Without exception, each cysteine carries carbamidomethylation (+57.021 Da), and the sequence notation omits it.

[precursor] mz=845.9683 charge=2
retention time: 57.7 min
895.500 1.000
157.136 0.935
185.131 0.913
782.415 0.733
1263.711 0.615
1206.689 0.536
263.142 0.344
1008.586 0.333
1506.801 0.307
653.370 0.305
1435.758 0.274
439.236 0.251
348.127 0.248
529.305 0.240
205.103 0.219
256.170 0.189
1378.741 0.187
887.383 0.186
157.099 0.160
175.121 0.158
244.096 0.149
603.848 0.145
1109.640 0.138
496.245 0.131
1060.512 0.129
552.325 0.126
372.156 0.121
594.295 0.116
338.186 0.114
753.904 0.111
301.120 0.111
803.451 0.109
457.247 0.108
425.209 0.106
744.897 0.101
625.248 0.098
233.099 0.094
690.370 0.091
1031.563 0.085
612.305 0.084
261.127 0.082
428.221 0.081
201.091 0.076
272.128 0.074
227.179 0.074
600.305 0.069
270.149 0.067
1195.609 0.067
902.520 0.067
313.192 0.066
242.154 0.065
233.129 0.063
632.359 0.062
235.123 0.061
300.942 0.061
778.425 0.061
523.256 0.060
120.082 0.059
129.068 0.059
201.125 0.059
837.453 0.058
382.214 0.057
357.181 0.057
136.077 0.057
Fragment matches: 129.068 int AG | 136.077 immonium Y | 157.136 a2 | 175.121 y1 | 185.131 b2 | 227.179 int LI | 242.154 int IAG | 244.096 int AGD | 256.170 b3 | 301.120 int AGDG | 313.192 b4 | 338.186 y2 | 357.181 int IAGD | 428.221 b5 | 439.236 y3 | 552.325 y4 | 603.848 y10++ | 632.359 y11++ | 653.370 y5 | 744.897 y14-H2O++ | 753.904 y14++ | 778.425 b9-H2O | 782.415 y6 | 837.453 parent-NH3++ | 895.500 y7 | 1008.586 y8 | 1109.640 y9 | 1206.689 y10 | 1263.711 y11 | 1378.741 y12 | 1435.758 y13 | 1506.801 y14
Interpretation: AIAGDGPTLIETLTYR - 99%
Chemical formula: C75H123N19O25 | Mass error: +16.7 ppm | Share of listed intensity explained: 70% | Bond coverage: 14 of 15 | Precursor neutral mass: 1689.922 Da | Stretches of unproven order: A1-I2

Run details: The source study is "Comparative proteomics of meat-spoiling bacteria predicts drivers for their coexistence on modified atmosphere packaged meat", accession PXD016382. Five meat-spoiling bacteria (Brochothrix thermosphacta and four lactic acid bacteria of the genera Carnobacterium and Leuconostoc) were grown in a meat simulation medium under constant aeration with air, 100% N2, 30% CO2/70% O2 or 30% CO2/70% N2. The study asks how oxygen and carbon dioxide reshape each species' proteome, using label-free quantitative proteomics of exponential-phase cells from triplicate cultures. The sample: material: bacterial cells; medium: meat simulation medium; time: exponential growth phase. For digestion, trypsin was used. Recorded with HCD fragmentation (instrument: Q Exactive HF-X).